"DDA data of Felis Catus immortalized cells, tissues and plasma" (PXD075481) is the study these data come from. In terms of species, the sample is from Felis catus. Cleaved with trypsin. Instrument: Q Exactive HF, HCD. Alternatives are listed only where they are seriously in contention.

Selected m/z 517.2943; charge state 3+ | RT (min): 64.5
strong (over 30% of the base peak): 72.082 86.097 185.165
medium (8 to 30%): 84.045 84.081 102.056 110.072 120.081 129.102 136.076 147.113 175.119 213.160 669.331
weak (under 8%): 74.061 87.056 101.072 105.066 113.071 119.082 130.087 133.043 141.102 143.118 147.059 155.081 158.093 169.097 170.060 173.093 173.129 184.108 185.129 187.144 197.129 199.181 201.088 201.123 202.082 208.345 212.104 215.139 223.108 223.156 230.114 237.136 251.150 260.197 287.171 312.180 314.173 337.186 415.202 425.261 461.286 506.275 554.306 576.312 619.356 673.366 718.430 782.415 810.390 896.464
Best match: LVVITQNIDELHR
P(correct): 0.99
Also possible: n/a
Chemical formula: C68H116N20O21
Theoretical neutral mass: 1548.8624 Da
Matched intensity: 61%
Backbone bonds with an ion: 8 of 12
Protein match: NAD-dependent protein deacylase sirtuin-5, mitochondrial (SIRT5, A0ABI7Y312)
Organism: Felis catus
Precursor neutral mass: 1548.861 Da
Residues the ladder does not order: L1-V2, V3-Q6
Fragment matches:
* 72.08 = immonium V
* 74.06 = immonium T
* 84.05 = immonium E-H2O
* 86.10 = immonium L/I
* 87.06 = immonium N
* 101.07 = immonium Q
* 102.06 = immonium E
* 110.07 = immonium H
* 158.09 = y1-NH3
* 175.12 = y1
* 185.17 = a2
* 187.14 = internal IT-CO
* 197.13 = internal IT-H2O
* 212.10 = internal TQ-H2O
* 213.16 = b2
* 215.14 = internal IT
* 223.16 = internal LH-CO
* 230.11 = internal TQ
* 251.15 = internal LH
* 312.18 = y2
* 425.26 = y3
* 554.31 = y4
* 669.33 = y5
* 782.42 = y6
* 896.46 = y7